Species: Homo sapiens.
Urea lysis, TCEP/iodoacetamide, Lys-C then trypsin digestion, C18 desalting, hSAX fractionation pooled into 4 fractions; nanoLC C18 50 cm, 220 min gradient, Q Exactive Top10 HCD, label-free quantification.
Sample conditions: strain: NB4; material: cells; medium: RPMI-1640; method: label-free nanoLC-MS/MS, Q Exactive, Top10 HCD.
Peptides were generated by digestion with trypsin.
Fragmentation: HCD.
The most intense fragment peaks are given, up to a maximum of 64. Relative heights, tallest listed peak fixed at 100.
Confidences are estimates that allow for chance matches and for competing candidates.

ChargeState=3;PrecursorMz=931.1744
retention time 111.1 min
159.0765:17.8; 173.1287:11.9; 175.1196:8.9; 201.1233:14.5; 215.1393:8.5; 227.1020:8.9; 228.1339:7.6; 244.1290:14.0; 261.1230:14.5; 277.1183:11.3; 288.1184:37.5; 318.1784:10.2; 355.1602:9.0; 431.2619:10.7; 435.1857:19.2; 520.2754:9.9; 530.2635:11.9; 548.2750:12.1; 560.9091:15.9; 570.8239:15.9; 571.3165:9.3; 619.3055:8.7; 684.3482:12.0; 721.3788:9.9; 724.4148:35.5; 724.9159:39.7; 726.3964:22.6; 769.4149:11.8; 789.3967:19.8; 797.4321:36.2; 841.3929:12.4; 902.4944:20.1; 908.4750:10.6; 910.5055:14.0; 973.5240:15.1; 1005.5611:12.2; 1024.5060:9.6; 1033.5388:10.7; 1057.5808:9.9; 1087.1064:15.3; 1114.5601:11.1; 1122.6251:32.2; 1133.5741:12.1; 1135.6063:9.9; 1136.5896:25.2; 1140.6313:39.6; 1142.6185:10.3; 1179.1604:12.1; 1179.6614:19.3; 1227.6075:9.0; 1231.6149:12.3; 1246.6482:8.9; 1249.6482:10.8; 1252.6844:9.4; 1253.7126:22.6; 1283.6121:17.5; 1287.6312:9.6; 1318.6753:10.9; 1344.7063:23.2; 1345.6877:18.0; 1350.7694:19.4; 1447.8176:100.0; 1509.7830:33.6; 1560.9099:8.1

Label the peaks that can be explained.
159.0765 [b2+], 173.1287 [int TV-CO], 201.1233 [int TV], 227.1020 [int PE], 244.1290 [y2-NH3+], 277.1183 [int EF], 288.1184 [b3+], 318.1784 [y3+], 355.1602 [int PEQ], 431.2619 [y4+], 435.1857 [b4+], 520.2754 [a5+], 530.2635 [b5-H2O+], 548.2750 [b5+], 570.8239 [y10++], 619.3055 [b6+], 721.3788 [b13++], 724.4148 [y13++], 724.9159 [y13++ 13C], 1087.1064 [y19++], 1122.6251 [y20++], 1140.6313 [y10+], 1179.1604 [y21++], 1179.6614 [y21++ 13C], 1231.6149 [b11+], 1252.6844 [y22++], 1253.7126 [y11+], 1344.7063 [b12+], 1350.7694 [y12+], 1447.8176 [y13+], 1560.9099 [y14+]

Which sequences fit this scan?
TGEFLAFQTVHLPPLPEQLLELGNK
P(correct): 0.99

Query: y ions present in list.
y3, y4, y10, y11, y12, y13, y14, y19, y20, y21 and y22.

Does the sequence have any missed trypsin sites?
It has none.

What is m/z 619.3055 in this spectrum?
It is b6+ at m/z 619.3055: the first 6 residues (TGEFLA), charge 1+.